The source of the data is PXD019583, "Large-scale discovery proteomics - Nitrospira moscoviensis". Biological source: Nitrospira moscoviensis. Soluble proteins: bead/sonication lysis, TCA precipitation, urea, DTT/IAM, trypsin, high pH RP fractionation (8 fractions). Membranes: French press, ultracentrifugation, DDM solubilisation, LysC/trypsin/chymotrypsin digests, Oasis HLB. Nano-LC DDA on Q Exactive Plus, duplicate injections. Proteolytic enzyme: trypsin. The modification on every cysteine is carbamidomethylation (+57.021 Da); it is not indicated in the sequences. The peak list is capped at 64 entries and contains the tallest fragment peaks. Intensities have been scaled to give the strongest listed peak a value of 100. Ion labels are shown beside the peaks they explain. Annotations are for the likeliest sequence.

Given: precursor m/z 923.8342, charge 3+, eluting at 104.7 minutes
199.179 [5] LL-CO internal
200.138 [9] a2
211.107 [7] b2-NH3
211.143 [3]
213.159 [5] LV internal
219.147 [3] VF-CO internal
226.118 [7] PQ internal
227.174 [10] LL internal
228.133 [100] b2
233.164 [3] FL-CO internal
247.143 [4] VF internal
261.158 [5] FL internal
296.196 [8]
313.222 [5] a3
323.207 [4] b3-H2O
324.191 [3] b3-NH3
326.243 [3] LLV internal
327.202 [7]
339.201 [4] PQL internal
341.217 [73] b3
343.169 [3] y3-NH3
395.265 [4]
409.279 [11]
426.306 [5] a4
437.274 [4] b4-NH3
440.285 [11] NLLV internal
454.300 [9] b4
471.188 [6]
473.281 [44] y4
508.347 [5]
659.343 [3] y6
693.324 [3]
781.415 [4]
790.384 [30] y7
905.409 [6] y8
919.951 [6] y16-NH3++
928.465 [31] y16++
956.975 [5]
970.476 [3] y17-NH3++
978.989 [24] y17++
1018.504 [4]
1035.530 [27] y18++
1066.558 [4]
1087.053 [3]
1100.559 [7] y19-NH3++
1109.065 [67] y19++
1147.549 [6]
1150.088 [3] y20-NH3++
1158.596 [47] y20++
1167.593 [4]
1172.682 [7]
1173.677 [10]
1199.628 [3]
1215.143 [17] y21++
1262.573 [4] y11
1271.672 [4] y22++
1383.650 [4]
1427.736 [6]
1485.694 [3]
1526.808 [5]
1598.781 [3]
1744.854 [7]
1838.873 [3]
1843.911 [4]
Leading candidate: LNLLVFLTPQLVRDEIDMADLNAR [99%]
Calculated mass: 2768.4895 Da
Error: -3.1 ppm
Share of listed intensity explained: 82%
Bonds covered: 12 of 23
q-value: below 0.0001
Species: Nitrospira moscoviensis
Precursor neutral mass: 2768.481 Da